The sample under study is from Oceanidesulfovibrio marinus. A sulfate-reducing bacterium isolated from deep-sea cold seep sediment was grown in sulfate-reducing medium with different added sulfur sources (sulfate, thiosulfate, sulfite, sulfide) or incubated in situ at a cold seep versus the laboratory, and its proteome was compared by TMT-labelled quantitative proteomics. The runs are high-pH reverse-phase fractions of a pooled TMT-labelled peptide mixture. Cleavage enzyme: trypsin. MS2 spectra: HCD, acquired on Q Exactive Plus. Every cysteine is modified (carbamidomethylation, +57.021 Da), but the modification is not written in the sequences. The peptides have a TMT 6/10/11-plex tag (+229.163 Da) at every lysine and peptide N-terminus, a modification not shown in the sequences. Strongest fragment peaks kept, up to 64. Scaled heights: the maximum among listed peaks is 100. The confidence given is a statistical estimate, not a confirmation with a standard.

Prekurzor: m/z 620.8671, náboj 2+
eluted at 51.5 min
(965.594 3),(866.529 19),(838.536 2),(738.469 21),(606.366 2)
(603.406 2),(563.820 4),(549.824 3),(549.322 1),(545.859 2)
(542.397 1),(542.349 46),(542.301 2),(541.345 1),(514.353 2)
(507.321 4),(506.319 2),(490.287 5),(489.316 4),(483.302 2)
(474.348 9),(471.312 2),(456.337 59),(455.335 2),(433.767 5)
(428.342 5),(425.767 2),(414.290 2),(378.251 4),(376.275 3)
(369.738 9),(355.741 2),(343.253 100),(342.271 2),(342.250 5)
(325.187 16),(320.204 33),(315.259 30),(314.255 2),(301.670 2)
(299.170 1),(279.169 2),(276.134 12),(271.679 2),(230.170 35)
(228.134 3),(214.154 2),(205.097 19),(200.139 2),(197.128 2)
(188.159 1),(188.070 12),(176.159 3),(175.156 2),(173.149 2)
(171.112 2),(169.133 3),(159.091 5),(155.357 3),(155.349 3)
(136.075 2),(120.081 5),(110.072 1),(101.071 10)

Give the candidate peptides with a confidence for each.
LAGAPVQVAW
P(correct): 99%

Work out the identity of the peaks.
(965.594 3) b8,(866.529 19) b7,(838.536 2) a7,(738.469 21) b6,(606.366 2) ?
(603.406 2) ?,(563.820 4) ?,(549.824 3) ?,(549.322 1) ?,(545.859 2) ?
(542.397 1) ?,(542.349 46) b4,(542.301 2) ?,(541.345 1) ?,(514.353 2) a4
(507.321 4) ?,(506.319 2) ?,(490.287 5) ?,(489.316 4) ?,(483.302 2) ?
(474.348 9) ?,(471.312 2) b3,(456.337 59) ?,(455.335 2) ?,(433.767 5) ?
(428.342 5) ?,(425.767 2) ?,(414.290 2) b2,(378.251 4) ?,(376.275 3) ?
(369.738 9) ?,(355.741 2) ?,(343.253 100) b1,(342.271 2) ?,(342.250 5) ?
(325.187 16) PVQ internal,(320.204 33) ?,(315.259 30) a1,(314.255 2) ?,(301.670 2) ?
(299.170 1) QVA internal,(279.169 2) ?,(276.134 12) y2,(271.679 2) ?,(230.170 35) whole tag
(228.134 3) VQ internal,(214.154 2) ?,(205.097 19) y1,(200.139 2) VQ-CO internal,(197.128 2) PV internal
(188.159 1) ?,(188.070 12) ?,(176.159 3) ?,(175.156 2) ?,(173.149 2) ?
(171.112 2) VA internal,(169.133 3) PV-CO internal,(159.091 5) imm W,(155.357 3) ?,(155.349 3) ?
(136.075 2) ?,(120.081 5) ?,(110.072 1) ?,(101.071 10) imm Q

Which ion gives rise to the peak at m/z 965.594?
Assignment for m/z 965.594: b8, i.e. the first 8 residues (LAGAPVQV), charge 1+.

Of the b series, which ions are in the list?
b1, b2, b3, b4, b6, b7 and b8.

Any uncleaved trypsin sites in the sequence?
No.

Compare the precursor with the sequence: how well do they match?
m/z calculated: 620.8662. Resulting error: +1.4 ppm.